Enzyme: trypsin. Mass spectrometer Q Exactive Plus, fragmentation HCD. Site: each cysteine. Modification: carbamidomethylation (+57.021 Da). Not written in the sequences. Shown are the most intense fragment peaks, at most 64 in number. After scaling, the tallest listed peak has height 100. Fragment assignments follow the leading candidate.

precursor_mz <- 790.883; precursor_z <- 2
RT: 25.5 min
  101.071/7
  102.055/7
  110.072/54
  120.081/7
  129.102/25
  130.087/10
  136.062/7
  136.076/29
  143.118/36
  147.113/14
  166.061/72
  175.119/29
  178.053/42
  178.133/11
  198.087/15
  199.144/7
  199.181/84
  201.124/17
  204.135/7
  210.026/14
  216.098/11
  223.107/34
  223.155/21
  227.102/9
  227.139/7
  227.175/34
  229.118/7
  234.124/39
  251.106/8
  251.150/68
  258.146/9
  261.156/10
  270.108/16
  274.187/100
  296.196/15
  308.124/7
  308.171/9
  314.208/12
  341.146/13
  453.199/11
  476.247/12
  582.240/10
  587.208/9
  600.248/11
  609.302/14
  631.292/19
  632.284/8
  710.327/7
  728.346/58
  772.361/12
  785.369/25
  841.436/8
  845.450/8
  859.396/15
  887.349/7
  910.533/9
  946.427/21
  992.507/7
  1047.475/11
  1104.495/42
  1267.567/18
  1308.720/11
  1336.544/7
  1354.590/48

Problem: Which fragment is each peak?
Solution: 136.076 is Y immonium, 175.119 is y1, 199.181 is a2, 227.175 is b2, 274.187 is y2, 296.196 is b3-H2O, 308.124 is internal SYG, 314.208 is b3, 609.302 is y5, 772.361 is y6, 859.396 is y7, 946.427 is y8, 1047.475 is y9, 1104.495 is y10, 1267.567 is y11, 1354.590 is y12

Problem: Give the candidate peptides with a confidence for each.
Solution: IISYGTSSYGYDVR
Reliability: near certain, 99%

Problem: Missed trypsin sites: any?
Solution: It has none.

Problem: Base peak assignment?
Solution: Ion y2 is the peak at m/z 274.187: the last 2 residues (VR), charge 1+.